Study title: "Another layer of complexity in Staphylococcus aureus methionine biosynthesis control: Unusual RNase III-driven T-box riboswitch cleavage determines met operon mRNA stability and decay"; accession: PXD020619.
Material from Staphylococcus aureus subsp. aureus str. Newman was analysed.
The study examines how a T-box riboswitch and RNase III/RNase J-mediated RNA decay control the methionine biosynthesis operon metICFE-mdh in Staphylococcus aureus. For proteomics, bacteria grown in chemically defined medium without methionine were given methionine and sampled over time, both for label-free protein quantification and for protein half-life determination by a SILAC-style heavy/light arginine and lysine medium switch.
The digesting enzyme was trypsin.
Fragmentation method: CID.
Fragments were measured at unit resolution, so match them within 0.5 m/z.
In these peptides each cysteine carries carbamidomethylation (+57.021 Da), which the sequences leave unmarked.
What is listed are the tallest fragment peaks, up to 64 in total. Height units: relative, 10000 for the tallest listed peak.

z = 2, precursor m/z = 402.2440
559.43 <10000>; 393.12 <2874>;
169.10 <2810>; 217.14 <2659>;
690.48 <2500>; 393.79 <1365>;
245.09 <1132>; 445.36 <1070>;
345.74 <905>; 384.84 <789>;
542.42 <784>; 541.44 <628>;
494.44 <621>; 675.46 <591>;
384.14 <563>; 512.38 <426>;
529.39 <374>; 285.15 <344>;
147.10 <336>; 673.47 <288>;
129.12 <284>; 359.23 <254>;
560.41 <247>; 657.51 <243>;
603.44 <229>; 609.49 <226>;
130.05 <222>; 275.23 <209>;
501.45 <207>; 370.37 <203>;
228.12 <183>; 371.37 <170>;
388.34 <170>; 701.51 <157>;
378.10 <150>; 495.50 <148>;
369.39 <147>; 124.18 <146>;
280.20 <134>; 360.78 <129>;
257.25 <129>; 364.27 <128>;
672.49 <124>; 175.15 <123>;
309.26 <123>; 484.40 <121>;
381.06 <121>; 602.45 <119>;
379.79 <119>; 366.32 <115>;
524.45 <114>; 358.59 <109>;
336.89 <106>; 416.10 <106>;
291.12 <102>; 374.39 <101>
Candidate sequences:
#1 LMNGLKK (prob. 0.99)
Modified residues: none; Precursor error: -0.1 ppm; Bond coverage: 5 of 6; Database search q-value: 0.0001; Precursor neutral mass: 802.473 Da; Residues the ladder does not order: G4-L5
Peaks accounted for:
m/z 147.10: y1
m/z 275.23: y2
m/z 445.36: y4
m/z 559.43: y5
m/z 690.48: y6
m/z 345.74: y6^2
m/z 245.09: b2
m/z 359.23: b3
m/z 529.39: b5
m/z 657.51: b6
m/z 129.12: y1-H2O
m/z 370.37: y3-H2O
m/z 541.44: y5-H2O
m/z 542.42: y5-NH3
m/z 673.47: y6-NH3
m/z 512.38: b5-NH3
m/z 217.14: a2
m/z 393.12: precursor-H2O^2
m/z 560.41: y5 iso1